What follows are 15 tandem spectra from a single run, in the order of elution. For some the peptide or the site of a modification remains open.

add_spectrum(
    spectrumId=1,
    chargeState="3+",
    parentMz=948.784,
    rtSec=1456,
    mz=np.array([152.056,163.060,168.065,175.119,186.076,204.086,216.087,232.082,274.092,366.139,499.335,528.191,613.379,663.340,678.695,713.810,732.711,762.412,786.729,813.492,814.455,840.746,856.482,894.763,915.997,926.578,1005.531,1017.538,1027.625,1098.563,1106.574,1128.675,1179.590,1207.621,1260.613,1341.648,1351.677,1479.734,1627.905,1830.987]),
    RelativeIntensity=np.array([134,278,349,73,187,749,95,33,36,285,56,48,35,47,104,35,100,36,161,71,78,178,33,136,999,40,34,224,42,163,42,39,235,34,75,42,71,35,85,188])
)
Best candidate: LSQGNTTLSINPVKR plus an N-glycan near 1216 Da; its composition is open (strong)
Identified fragments: 168.065 (ox HexNAc-2H2O), 175.119 (y1+), 186.076 (ox HexNAc-H2O), 204.086 (ox HexNAc), 366.139 (ox HexHexNAc), 499.335 (y4+), 528.191 (ox Hex2HexNAc), 613.379 (y5+), 678.695 (Y2+++), 732.711 (Y3+++), 786.729 (Y4+++), 813.492 (y7+), 814.455 (Y0++), 840.746 (Y5+++), 915.997 (Y1++), 926.578 (y8+), 1017.538 (Y2++), 1027.625 (y9+), 1098.563 (Y3++), 1128.675 (y10+), 1179.590 (Y4++), 1260.613 (Y5++), 1627.905 (Y0+), 1830.987 (Y1+)

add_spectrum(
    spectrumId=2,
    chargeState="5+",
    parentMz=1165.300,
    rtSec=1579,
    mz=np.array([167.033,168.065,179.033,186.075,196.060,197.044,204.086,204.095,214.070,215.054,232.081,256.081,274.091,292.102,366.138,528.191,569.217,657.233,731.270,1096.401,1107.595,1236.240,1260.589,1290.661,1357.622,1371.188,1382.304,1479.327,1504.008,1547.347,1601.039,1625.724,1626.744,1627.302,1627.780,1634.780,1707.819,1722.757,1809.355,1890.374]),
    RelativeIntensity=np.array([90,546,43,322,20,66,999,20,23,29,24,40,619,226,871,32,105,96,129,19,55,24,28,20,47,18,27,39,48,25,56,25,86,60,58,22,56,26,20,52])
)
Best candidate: unknown

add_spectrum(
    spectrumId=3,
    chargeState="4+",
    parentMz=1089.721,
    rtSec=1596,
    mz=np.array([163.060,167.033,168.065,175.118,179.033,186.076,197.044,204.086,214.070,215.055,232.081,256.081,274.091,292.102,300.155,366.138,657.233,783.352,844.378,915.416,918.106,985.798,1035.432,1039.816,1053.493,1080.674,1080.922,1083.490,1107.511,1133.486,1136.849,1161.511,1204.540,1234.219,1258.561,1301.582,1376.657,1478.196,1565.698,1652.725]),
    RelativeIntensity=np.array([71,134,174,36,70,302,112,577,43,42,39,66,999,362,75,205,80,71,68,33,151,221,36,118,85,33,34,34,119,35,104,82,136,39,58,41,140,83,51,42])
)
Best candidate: unknown

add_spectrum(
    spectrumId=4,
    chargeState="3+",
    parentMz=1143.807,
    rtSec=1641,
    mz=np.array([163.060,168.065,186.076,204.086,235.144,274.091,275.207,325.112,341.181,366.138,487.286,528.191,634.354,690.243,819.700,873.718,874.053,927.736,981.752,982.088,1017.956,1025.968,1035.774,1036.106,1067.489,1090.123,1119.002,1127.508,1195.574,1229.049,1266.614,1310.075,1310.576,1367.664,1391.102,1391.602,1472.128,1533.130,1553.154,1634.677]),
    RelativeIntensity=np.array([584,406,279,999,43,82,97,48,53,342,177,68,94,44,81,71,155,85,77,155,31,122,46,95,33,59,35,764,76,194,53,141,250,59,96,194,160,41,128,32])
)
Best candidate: VYC[Carbamidomethyl]NFTAGGSTC[Carbamidomethyl]VFPDKK carrying about 1378 Da of N-glycan of unsettled composition (strong)
Identified fragments: 168.065 (ox HexNAc-2H2O), 186.076 (ox HexNAc-H2O), 204.086 (ox HexNAc), 235.144 (a2+), 275.207 (y2+), 341.181 (internal PDK), 366.138 (ox HexHexNAc), 487.286 (y4+), 528.191 (ox Hex2HexNAc), 634.354 (y5+), 819.700 (Y2+++), 873.718 (Y3+++), 874.053 (Y3+++ iso1), 927.736 (Y4+++), 981.752 (Y5+++), 982.088 (Y5+++ iso1), 1025.968 (Y0++), 1127.508 (Y1++), 1195.574 (y11+), 1229.049 (Y2++), 1266.614 (y12+), 1310.075 (Y3++), 1310.576 (Y3++ iso1), 1367.664 (y13+), 1391.102 (Y4++), 1391.602 (Y4++ iso1), 1472.128 (Y5++)

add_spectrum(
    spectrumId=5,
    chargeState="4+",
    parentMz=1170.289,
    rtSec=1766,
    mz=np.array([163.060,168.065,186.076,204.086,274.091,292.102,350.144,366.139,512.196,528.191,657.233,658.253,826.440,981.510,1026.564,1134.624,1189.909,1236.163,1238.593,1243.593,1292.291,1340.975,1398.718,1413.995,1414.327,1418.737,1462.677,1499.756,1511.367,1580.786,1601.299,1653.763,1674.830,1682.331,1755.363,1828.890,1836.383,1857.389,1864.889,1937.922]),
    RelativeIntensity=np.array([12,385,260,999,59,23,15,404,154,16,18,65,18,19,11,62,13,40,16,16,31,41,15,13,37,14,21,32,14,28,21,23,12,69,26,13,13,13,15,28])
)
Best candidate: unidentified

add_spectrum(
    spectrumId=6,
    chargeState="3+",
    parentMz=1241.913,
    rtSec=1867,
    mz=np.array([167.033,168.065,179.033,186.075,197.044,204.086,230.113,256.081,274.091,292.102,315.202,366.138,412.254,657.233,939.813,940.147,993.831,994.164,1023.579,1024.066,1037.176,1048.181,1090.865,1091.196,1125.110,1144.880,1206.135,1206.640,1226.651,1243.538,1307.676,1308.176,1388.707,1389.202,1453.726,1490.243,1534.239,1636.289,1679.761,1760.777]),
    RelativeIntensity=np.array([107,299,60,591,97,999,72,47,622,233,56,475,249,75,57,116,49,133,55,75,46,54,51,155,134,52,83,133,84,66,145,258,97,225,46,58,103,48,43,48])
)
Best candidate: no reliable match

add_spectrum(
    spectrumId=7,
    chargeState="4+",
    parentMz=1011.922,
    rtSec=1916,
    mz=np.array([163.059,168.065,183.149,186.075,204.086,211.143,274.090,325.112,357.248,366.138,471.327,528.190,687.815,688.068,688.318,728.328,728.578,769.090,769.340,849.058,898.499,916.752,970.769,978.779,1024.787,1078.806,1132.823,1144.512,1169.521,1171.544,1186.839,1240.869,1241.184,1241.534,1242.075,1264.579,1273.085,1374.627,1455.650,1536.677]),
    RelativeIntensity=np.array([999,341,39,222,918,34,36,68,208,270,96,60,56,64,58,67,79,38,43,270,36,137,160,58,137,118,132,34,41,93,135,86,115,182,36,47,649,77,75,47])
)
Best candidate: unidentified

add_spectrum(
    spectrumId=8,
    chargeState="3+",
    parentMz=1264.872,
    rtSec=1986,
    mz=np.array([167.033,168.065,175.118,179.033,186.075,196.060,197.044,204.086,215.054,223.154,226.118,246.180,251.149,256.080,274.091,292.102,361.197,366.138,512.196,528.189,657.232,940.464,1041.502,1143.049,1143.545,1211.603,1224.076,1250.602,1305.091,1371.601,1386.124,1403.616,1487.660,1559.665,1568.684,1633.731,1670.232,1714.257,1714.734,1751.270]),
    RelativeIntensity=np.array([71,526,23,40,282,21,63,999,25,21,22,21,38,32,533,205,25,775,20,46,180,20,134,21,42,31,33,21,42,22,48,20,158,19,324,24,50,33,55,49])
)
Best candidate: unknown

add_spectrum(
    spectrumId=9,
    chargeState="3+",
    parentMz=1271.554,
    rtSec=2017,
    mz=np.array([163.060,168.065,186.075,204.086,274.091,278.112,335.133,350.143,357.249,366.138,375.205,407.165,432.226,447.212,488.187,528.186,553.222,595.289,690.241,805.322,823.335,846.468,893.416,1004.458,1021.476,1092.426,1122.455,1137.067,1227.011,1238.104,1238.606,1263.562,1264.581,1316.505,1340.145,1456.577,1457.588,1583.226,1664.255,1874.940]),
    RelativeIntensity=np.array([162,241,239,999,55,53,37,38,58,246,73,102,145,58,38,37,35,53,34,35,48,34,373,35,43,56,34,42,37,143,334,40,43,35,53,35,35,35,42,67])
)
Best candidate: no reliable match

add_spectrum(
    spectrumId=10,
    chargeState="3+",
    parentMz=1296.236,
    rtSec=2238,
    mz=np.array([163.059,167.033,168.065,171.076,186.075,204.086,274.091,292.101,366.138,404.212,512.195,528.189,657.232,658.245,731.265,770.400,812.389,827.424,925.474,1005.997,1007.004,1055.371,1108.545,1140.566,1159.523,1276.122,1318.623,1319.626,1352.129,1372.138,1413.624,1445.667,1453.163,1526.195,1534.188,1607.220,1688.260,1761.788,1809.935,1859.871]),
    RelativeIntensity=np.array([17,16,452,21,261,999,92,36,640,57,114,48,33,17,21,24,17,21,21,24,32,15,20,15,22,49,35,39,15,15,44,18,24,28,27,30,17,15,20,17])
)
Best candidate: unassigned

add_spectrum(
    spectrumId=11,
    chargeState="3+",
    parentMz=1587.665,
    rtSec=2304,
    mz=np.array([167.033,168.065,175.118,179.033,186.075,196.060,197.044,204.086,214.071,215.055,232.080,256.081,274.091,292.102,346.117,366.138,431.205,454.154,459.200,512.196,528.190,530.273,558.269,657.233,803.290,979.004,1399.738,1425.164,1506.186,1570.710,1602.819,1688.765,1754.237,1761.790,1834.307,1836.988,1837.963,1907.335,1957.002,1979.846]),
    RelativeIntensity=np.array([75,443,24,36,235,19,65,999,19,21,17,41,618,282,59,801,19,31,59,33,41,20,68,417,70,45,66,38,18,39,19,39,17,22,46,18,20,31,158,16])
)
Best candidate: unassigned

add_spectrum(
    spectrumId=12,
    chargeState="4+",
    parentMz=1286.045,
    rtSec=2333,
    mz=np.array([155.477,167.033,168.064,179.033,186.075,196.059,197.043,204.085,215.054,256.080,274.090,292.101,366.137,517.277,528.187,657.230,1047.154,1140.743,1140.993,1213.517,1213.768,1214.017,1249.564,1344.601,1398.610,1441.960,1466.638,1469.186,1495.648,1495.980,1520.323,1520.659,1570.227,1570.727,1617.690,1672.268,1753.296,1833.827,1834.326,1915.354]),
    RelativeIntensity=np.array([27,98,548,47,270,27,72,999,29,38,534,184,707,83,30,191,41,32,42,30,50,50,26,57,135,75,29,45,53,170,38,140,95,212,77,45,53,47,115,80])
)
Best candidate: unidentified

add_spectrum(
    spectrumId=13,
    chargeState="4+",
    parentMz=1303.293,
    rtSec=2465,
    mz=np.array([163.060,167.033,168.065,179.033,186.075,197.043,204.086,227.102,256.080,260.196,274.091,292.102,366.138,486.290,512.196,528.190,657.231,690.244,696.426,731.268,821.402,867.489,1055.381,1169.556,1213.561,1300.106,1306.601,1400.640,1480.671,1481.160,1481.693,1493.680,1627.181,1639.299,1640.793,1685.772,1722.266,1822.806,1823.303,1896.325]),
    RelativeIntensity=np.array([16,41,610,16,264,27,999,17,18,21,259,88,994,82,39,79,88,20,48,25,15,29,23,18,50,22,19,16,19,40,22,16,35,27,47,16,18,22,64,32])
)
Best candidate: unidentified

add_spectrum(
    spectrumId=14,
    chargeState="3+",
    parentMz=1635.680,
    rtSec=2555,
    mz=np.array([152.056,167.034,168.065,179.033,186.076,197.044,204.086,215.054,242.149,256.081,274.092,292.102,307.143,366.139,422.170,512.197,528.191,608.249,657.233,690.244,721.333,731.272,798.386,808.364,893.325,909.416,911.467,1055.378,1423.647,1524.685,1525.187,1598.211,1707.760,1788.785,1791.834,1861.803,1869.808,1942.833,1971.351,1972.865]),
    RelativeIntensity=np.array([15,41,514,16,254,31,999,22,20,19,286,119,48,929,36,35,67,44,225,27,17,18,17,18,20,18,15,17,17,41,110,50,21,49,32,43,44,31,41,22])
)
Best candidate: unassigned

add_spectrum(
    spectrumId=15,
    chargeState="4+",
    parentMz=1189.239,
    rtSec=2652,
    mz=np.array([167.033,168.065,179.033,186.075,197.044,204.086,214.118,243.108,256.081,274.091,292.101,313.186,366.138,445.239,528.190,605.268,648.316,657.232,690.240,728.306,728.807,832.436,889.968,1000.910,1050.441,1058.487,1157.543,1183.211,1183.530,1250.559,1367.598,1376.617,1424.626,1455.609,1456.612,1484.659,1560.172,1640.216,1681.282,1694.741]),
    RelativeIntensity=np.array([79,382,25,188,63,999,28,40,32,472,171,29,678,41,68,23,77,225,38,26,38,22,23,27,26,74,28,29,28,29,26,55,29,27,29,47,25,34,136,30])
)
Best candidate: no peptide assigned

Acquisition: Protein cleavage by trypsin. Fragmentation mode: HCD.